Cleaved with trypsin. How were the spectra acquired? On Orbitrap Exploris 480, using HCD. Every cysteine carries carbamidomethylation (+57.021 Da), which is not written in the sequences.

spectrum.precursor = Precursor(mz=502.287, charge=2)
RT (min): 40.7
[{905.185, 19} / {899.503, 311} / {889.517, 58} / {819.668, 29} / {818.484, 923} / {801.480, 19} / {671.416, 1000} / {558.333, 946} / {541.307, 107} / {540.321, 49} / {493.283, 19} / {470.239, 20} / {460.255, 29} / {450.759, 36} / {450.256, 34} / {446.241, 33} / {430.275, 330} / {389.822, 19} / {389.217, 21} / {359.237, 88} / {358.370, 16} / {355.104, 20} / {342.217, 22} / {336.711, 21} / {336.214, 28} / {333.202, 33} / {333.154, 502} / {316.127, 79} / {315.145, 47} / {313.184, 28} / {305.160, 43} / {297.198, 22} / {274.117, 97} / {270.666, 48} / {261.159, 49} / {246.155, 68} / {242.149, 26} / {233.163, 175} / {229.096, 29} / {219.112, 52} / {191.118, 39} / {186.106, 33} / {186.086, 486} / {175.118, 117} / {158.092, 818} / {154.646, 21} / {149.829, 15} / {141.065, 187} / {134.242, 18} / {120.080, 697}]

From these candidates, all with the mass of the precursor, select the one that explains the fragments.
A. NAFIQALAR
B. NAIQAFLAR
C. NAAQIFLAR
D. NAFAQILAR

The answer is A. Matched b and y ions stand at 12 for A, 6 for B, 6 for C and 9 for D.

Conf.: high
Peaks accounted for: imm. F = 120.08; a2 = 158.09; y1 = 175.12; b2 = 186.09; internal-AF-CO = 191.12; internal-AF = 219.11; internal-FI-CO = 233.16; internal-IQ = 242.15; y2 = 246.16; internal-FI = 261.16; a3 = 305.16; internal-IQA = 313.18; b3-H2O = 315.15; b3-NH3 = 316.13; b3 = 333.15; y6²⁺ = 336.21; y3 = 359.24; internal-FIQ = 389.22; y4 = 430.28; b4 = 446.24; internal-AFIQ = 460.26; precursor-H2O²⁺ = 493.28; y5-NH3 = 541.31; y5 = 558.33; y6 = 671.42; y7 = 818.48; y8 = 889.52